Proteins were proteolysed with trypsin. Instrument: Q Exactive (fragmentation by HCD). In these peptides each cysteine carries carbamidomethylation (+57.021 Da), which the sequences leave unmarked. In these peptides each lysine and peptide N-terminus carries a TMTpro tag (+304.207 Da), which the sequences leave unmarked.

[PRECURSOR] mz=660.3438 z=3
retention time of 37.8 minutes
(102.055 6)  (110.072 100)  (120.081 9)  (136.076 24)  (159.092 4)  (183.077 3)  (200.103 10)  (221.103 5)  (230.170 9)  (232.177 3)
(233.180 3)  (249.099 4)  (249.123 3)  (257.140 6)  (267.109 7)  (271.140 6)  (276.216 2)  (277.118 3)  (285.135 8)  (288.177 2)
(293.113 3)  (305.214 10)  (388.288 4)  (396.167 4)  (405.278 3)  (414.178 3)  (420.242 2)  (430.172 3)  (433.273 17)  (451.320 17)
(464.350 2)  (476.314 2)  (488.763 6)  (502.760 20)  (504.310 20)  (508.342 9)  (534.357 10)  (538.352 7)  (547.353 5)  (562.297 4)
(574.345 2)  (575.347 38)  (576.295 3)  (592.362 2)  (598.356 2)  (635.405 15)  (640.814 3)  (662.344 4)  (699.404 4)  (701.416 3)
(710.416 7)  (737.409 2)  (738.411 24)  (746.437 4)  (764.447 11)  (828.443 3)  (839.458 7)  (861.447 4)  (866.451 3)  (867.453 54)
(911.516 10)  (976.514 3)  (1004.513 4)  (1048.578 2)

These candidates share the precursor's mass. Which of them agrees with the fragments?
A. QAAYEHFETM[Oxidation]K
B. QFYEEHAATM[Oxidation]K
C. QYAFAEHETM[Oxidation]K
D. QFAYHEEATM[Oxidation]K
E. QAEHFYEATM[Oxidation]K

Which one? A, QAAYEHFETM[Oxidation]K.

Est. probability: 0.99
Ion assignments: 102.055: imm(E) | 110.072: imm(H) | 120.081: imm(F) | 136.076: imm(Y) | 249.099: internal-EH-18 | 249.123: internal-FE-28 | 257.140: internal-HF-28 | 267.109: internal-EH | 277.118: internal-FE | 285.135: internal-HF | 293.113: internal-YE | 305.214: intact tag | 396.167: internal-EHF-18 | 405.278: a1 | 414.178: internal-EHF | 430.172: internal-YEH | 433.273: b1 | 451.320: y1 | 476.314: a2 | 502.760: b6^2 | 504.310: b2 | 534.357: y2-64 | 547.353: a3 | 575.347: b3 | 576.295: b7^2 | 598.356: y2 | 635.405: y3-64 | 640.814: b8^2 | 699.404: y3 | 710.416: a4 | 738.411: b4 | 764.447: y4-64 | 828.443: y4 | 839.458: a5 | 867.453: b5 | 911.516: y5-64 | 976.514: a6 | 1004.513: b6 | 1048.578: y6-64